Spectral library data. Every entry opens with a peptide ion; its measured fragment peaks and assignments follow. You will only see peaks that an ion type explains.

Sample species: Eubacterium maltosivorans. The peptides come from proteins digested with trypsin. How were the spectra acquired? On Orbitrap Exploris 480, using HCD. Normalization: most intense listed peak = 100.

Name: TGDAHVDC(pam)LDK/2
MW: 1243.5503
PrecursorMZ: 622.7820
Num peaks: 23
129.10 30 y1-H2O
130.09 23 y1-NH3
147.11 71 y1
159.08 19 b2
209.10 21 internal AH
262.14 69 y2
274.10 36 b3
450.71 79 y7^2
454.20 51 a5
482.20 48 b5
486.23 83 y8^2
543.74 20 y9^2
549.27 60 y4
572.26 54 y10^2
581.26 37 b6
613.78 20 precursor-H2O^2
664.30 65 y5
696.29 31 b7
763.36 100 y6
870.35 32 b8
900.43 56 y7
983.43 28 b9
1098.45 57 b10
Chance of being right: 90%

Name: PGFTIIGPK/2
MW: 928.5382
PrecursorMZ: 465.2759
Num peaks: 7
155.08 34 b2
301.19 36 y3
403.20 17 b4
414.27 22 y4
628.40 17 y6
775.48 33 y7
832.49 100 y8
Chance of being right: 99%